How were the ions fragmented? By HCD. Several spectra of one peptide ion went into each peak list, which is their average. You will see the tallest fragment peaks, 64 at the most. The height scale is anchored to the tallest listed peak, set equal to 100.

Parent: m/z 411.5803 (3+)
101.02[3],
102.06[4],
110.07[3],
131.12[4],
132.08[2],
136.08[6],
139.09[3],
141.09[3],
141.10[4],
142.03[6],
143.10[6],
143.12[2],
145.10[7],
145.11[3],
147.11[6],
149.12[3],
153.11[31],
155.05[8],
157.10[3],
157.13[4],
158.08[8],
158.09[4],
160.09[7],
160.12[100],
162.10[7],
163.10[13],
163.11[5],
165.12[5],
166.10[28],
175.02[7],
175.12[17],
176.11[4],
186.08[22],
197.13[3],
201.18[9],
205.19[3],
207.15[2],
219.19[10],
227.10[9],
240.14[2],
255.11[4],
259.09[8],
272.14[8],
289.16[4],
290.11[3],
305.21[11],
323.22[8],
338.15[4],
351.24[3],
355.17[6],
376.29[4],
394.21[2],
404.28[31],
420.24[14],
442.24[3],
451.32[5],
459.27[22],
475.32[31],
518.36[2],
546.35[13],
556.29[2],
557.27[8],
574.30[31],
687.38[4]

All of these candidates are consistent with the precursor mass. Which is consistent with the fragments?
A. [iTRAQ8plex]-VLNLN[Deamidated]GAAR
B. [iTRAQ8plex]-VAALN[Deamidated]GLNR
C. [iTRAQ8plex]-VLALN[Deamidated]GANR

B fits best. Matched b and y fragment ions: 2 for A, 8 for B and 3 for C.

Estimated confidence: high
Matched peaks: 158.09: y1-NH3 | 175.12: y1 | 272.14: y2-NH3 | 289.16: y2 | 305.21: intact tag | 376.29: a1 | 404.28: b1 | 442.24: y4-NH3 | 459.27: y4 | 475.32: b2 | 518.36: a3 | 546.35: b3 | 557.27: y5-NH3 | 574.30: y5 | 687.38: y6